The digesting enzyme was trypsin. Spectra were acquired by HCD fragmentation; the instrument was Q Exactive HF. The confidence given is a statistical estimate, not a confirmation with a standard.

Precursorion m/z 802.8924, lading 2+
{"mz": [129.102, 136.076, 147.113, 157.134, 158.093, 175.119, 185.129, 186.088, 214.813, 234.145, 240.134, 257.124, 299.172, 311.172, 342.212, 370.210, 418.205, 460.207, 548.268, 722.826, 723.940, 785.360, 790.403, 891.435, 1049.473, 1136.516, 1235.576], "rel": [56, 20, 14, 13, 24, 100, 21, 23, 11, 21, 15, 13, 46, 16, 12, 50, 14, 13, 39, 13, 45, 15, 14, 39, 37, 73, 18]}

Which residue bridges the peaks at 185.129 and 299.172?
The observed gap, 114.043, agrees with the residue mass of asparagine (N), 114.043.

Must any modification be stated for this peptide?
The answer is no.

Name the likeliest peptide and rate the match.
LANAVSSGDLEAQDSK (confidence 0.99)

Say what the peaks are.
y1 +K at 147.113, y2 +S at 234.145, y5 +AQD at 548.268, y7 +LE at 790.403, y10 +SGD at 1049.473, y11 +S at 1136.516, y12 +V at 1235.576, b2 +LA at 185.129, b3 +N at 299.172, b4 +A at 370.210, y1-H2O at 129.102, y4-NH3 at 460.207, a2 at 157.134, a4 at 342.212, internal-AN-CO at 158.093, internal-AN at 186.088, internal-ANA at 257.124

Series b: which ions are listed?
b2, b3 and b4.

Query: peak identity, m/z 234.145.
Ion: y2. m/z: 234.145. Corresponds to the last 2 residues (SK), charge 1+.

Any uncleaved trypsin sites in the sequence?
Missed cleavages: none.